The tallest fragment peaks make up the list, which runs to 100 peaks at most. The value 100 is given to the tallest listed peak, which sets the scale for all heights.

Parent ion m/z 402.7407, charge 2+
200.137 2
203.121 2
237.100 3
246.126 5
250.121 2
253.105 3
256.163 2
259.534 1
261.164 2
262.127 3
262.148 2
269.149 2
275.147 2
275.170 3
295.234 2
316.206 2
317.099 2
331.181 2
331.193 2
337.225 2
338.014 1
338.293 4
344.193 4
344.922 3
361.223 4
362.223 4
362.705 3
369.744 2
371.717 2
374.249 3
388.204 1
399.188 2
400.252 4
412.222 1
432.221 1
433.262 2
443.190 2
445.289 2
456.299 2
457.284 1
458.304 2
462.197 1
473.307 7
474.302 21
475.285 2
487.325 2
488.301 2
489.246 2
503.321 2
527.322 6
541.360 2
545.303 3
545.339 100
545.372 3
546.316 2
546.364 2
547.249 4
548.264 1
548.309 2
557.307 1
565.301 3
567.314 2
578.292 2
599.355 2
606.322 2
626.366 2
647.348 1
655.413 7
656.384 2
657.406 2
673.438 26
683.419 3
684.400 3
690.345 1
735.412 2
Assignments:
- 262.148: y2
- 361.223: y3
- 474.302: y4
- 545.339: y5
- 673.438: y6
- 337.225: y6^2
- 331.181: b3
- 344.193: y3-NH3
- 456.299: y4-H2O
- 457.284: y4-NH3
- 527.322: y5-H2O
- 655.413: y6-H2O
Best match: MKALVSR
How sure: almost certain, 99%
Lower-ranked matches: none found
Modified residues: none; Chemical formula: C34H65N11O9S; Mass error: -2.4 ppm; Share of listed intensity explained: 56%; Cleavages seen: 5 of 6; Protein: Conserved hypothetical cytosolic protein (CCNA_03401, A0A0H3CET9); Location: 75-81; Neutral mass: 803.467 Da

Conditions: The sample was taken from Caulobacter vibrioides NA1000. Sample conditions: strain: NA1000; medium: PYE. Proteolysis: trypsin. Recorded on timsTOF Pro.